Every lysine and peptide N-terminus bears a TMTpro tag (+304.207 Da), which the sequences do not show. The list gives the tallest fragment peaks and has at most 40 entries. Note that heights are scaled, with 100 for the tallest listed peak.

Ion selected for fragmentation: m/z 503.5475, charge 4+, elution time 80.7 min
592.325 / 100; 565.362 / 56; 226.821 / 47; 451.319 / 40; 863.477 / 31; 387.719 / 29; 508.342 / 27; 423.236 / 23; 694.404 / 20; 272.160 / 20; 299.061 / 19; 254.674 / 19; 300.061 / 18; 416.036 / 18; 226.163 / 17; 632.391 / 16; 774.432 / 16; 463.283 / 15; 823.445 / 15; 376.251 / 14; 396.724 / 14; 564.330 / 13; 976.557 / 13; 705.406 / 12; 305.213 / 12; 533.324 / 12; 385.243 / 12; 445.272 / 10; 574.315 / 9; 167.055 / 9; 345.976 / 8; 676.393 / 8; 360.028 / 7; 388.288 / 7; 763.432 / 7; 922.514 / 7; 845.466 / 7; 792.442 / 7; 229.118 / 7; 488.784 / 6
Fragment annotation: 451.319 y1, 226.163 y1²⁺, 508.342 y2, 254.674 y2²⁺, 565.362 y3, 694.404 y4, 823.445 y5, 922.514 y6, 376.251 b1, 463.283 b2, 592.325 b3, 705.406 b4, 792.442 b5, 863.477 b6, 976.557 b7, 676.393 y4-H2O, 445.272 b2-H2O, 574.315 b3-H2O, 774.432 b5-H2O, 845.466 b6-H2O, 564.330 a3, 229.118 internal VE, 272.160 internal ISA, 385.243 internal ISAL, 305.213 tag ion
Possible identities:
1. ASEISALIVEEGGK: 0.90
Modified residues: only the fixed ones
Chemical formula: C76[13C]14H153N17[15N]4O29
Calculated mass: 2010.1494 Da
Bonds covered: 13 of 13
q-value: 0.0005
Measured neutral mass: 2010.161 Da
Residues the ladder does not order: none

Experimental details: The digest was prepared with trypsin. MS/MS acquired on Orbitrap Fusion Lumos.